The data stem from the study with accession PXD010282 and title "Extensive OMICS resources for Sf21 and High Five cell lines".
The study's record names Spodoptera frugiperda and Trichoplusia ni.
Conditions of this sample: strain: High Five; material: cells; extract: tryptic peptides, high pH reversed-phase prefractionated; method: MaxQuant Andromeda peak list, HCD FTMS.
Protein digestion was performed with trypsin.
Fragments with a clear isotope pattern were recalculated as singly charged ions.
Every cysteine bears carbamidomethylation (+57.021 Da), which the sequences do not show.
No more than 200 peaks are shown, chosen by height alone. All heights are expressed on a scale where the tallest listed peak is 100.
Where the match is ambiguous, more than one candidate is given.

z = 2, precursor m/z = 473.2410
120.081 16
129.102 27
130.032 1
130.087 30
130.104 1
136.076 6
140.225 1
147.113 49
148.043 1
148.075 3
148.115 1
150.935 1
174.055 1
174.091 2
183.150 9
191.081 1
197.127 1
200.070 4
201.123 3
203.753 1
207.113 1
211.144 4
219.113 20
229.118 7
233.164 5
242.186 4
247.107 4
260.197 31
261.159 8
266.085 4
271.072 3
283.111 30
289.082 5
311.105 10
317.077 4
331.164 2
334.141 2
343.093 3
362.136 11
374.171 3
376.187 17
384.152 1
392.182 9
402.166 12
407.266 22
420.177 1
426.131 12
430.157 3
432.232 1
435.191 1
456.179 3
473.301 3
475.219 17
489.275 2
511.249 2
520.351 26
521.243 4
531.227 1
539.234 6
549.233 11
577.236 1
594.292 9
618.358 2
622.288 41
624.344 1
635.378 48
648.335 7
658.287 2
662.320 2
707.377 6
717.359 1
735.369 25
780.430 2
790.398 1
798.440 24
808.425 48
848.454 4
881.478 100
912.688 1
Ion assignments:
120.081	imm F
129.102	y1-H2O
130.087	y1-NH3
130.104	y1-H2O M+1
136.076	imm Y
147.113	y1
148.115	y1 M+1
242.186	y2-H2O
247.107	b2-CH4SO
260.197	y2
283.111	a2
311.105	b2
362.136	b3-CH4SO
376.187	int. DLF
392.182	int. YDL
407.266	y3
426.131	b3
475.219	b4-CH4SO
520.351	y4
622.288	b5-CH4SO
635.378	y5
735.369	b6-CH4SO
780.430	y6-H2O
798.440	y6
Match: M[+15.9949]YDLFLK
Est. probability: 0.99
Modifications: oxidation on M1
Calculated mass: 944.4677 Da
Share of listed intensity explained: 58%
Order not fixed by the main ion series: none